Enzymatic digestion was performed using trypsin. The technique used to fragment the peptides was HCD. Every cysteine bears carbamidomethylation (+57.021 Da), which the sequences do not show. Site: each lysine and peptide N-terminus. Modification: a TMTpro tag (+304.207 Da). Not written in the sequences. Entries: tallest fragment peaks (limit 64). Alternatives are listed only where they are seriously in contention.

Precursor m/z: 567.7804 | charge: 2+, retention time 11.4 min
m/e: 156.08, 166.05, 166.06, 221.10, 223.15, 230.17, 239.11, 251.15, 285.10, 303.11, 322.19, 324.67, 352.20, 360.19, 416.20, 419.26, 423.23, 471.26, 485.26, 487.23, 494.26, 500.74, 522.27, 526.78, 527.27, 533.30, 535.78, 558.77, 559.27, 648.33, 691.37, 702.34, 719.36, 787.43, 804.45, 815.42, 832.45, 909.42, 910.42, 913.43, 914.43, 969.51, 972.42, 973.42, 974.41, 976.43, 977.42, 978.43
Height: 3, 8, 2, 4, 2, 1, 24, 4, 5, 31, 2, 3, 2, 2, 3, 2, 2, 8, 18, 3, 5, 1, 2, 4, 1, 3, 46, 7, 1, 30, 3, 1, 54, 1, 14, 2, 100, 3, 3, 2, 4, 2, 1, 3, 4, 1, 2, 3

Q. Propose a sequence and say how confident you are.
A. NNDALHM(+15.99), probability 99%

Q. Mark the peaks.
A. [(832.45, "b5"), (719.36, "b4"), (535.78, "precursor-CH4SO 2+"), (303.11, "y2"), (648.33, "b3"), (239.11, "y2-CH4SO"), (485.26, "b6 2+"), (804.45, "a5"), (166.05, "y1"), (558.77, "precursor-H2O 2+"), (285.10, "y2-H2O"), (251.15, "internal LH"), (416.20, "y3"), (691.37, "a4"), (533.30, "b2"), (487.23, "y4"), (969.51, "b6"), (419.26, "b1"), (815.42, "b5-NH3"), (223.15, "internal LH-CO"), (423.23, "y4-CH4SO"), (322.19, "internal ALH"), (352.20, "y3-CH4SO"), (559.27, "precursor-NH3 2+"), (702.34, "b4-NH3")]

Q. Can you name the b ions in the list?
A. b1, b2, b3, b4, b5 and b6.

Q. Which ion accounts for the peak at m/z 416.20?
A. The peak at m/z 416.20 belongs to y3, i.e. the last 3 residues (LHM), charge 1+.

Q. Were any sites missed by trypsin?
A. Missed cleavages: none.